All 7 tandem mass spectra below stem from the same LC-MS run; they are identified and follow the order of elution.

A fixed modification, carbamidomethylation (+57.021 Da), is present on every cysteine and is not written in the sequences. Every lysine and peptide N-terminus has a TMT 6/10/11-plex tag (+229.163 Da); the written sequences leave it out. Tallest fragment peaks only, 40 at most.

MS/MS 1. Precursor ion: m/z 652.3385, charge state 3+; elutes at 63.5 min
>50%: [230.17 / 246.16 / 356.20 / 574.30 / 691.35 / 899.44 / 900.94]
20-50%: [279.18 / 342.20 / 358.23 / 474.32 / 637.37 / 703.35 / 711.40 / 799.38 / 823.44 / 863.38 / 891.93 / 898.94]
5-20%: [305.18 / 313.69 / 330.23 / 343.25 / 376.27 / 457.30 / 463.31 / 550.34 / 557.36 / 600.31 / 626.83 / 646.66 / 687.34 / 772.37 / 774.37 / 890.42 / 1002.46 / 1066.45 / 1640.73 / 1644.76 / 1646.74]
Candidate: QTDECIRGESSSK
Certainty: fairly high, 90%
Fragment matches: {"intact tag": 230.17, "b3": 574.30, "y10^2+": 691.35, "y6": 823.44, "y4": 637.37, "b4": 703.35, "b1": 358.23, "b5": 863.38, "y9^2+": 626.83, "y1": 376.27, "y3": 550.34, "y2": 463.31, "precursor-NH3^3+": 646.66, "a1": 330.23}

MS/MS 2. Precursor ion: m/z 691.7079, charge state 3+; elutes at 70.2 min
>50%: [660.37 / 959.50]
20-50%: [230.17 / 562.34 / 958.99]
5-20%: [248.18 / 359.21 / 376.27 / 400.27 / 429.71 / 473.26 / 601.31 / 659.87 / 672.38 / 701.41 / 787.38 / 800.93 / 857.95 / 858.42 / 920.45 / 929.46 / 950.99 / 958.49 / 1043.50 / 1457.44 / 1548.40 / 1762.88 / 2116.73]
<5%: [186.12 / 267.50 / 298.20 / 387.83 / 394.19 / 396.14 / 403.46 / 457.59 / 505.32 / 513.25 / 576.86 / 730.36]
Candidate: ENQEGAANVNVRGEK
Certainty: high, 99%
Fragment matches: {"intact tag": 230.17, "y3": 562.34, "b6": 858.42, "y1": 376.27, "y11^2+": 672.38, "b8": 1043.50, "y4-NH3": 701.41, "b5": 787.38, "b3": 601.31, "y14^2+": 857.95, "y13^2+": 800.93, "b1": 359.21, "b7": 929.46, "b2": 473.26, "y2": 505.32, "b4": 730.36}

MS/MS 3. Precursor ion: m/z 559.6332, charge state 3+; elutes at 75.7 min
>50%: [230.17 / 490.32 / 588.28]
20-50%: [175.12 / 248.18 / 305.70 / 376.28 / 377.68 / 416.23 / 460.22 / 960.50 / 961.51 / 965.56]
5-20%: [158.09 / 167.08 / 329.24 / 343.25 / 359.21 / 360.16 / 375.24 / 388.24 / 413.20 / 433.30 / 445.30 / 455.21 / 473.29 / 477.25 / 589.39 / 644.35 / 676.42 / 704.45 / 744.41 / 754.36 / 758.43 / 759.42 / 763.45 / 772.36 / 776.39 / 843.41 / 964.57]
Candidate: DDQPSAASSVNK
Certainty: high, 99%
Fragment matches: {"intact tag": 230.17, "b3": 588.28, "y2": 490.32, "b2": 460.22, "y1": 376.28, "y3": 589.39, "b6": 843.41, "b5": 772.36, "b5-H2O": 754.36, "y5": 763.45, "y2-NH3": 473.29, "y4": 676.42}

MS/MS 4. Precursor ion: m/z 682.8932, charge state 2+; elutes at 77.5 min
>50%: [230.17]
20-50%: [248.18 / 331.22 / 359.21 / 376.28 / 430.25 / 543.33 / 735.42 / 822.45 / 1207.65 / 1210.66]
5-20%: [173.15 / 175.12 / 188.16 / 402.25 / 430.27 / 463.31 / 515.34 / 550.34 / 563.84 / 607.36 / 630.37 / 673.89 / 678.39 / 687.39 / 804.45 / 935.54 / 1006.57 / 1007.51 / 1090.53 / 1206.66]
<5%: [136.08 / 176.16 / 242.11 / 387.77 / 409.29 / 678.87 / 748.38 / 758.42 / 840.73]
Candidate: EALSGAGSSK
Certainty: high, 99%
Fragment matches: {"intact tag": 230.17, "b2": 430.25, "b1": 359.21, "b3": 543.33, "y7": 822.45, "a1": 331.22, "y1": 376.28, "y6": 735.42, "y4": 607.36, "b4": 630.37, "y9": 1006.57, "a3": 515.34, "b5": 687.39, "y8": 935.54, "y2": 463.31, "y3": 550.34, "a2": 402.25, "y5": 678.39, "y7-H2O": 804.45, "precursor-H2O^2+": 673.89, "b6": 758.42}

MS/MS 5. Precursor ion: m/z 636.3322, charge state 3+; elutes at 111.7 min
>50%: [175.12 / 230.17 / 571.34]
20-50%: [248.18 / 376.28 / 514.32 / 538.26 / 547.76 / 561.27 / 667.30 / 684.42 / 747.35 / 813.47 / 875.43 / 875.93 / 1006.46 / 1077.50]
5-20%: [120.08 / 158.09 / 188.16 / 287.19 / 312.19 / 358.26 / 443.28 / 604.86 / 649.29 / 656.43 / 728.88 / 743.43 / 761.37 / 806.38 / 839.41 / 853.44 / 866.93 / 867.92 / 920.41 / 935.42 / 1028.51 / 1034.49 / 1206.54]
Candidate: GVGAGLEAAERESFER
Certainty: high, 99%
Fragment matches: {"b5": 571.34, "y1": 175.12, "intact tag": 230.17, "y9^2+": 547.76, "b6": 684.42, "b7": 813.47, "y4": 538.26, "y5": 667.30, "y9-NH3": 1077.50, "b4": 514.32, "y8-NH3": 1006.46, "b1": 287.19, "F immonium": 120.08, "y14^2+": 761.37, "a6": 656.43, "y7-NH3": 935.42, "a2": 358.26, "b3": 443.28, "y10-NH3": 1206.54, "y6-NH3": 806.38, "b15^2+": 866.93, "y1-NH3": 158.09, "b13^2+": 728.88, "y5-H2O": 649.29}

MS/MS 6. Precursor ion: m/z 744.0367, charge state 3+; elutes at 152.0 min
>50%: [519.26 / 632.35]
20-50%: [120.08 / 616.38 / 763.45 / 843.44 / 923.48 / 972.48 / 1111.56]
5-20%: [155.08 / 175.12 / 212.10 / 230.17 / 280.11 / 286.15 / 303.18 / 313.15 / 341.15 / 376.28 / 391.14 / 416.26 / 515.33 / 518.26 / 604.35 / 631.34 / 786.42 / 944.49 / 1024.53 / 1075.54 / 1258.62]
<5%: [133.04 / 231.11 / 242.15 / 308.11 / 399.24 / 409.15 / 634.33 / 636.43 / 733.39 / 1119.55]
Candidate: SSDLPGGEFSTCFTVLQR
Certainty: high, 99%
Fragment matches: {"b3": 519.26, "b4": 632.35, "F immonium": 120.08, "b8": 972.48, "y6": 763.45, "y5": 616.38, "y9": 1111.56, "y7": 923.48, "b7": 843.44, "y1": 175.12, "internal-PGGE": 341.15, "y8": 1024.53, "y3": 416.26, "b6": 786.42, "y4": 515.33, "intact tag": 230.17, "a8": 944.49, "internal-PGG": 212.10, "y2": 303.18, "internal-CF-CO": 280.11, "internal-PG": 155.08, "y2-NH3": 286.15, "internal-TCF-H2O": 391.14, "a4": 604.35, "y10": 1258.62, "C(cam) immonium": 133.04, "b9": 1119.55, "internal-TCF": 409.15, "internal-CF": 308.11, "internal-LQ": 242.15, "y3-NH3": 399.24}

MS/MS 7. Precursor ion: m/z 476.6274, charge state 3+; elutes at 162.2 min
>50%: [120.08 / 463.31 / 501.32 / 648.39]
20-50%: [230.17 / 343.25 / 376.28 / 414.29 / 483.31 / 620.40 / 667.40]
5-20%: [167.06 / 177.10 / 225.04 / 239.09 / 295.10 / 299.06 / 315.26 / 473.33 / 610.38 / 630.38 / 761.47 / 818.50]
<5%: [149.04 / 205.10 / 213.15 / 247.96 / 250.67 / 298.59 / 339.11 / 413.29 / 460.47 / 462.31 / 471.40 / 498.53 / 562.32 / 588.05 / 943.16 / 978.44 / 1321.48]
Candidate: LASFLGFSK
Certainty: high, 99%
Fragment matches: {"F immonium": 120.08, "y2": 463.31, "b3": 501.32, "b4": 648.39, "y4": 667.40, "a4": 620.40, "intact tag": 230.17, "y1": 376.28, "b2": 414.29, "b3-H2O": 483.31, "b1": 343.25, "b4-H2O": 630.38, "b6": 818.50, "b5": 761.47, "internal-GF-CO": 177.10, "y3": 610.38, "a3": 473.33, "a1": 315.26, "internal-GF": 205.10}

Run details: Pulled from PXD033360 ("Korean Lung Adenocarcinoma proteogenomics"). Species sampled: Homo sapiens. Sample conditions: material: lung tissue; clinical group: never-smoker lung adenocarcinoma without EGFR or ALK alteration; extract: tryptic peptides, high-pH reversed-phase fraction, global proteome; fraction: 12. Digestion of the proteins employed trypsin. Recorded with HCD fragmentation (instrument: Q Exactive).